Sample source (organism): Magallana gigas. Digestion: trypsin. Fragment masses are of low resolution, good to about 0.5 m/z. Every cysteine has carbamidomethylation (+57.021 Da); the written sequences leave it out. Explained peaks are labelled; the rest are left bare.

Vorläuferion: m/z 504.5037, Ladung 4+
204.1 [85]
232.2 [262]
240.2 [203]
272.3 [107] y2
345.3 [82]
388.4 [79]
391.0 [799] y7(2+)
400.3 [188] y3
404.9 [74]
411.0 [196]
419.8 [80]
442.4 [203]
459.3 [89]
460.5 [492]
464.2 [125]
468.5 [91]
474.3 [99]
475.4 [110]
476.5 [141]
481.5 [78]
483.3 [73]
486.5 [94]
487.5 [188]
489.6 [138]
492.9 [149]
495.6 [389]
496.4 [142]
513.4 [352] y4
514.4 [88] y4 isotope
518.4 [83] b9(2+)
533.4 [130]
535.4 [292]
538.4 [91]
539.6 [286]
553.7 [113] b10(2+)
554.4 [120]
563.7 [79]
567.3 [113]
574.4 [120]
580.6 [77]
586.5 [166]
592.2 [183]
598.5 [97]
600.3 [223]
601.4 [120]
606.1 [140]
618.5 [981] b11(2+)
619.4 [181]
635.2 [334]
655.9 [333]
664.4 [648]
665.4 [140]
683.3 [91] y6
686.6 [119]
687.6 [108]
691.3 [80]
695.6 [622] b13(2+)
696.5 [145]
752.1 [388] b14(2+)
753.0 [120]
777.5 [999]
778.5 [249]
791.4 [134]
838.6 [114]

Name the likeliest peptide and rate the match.
HMDHMVNIGAEPGLIQPR
Conf.: firm, 99%

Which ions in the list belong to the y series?
y2, y3, y4, y6 and y7.

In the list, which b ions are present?
b9, b10, b11, b13 and b14.

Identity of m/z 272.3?
Ion: y2. m/z: 272.3. Corresponds to the last 2 residues (PR), charge 1+.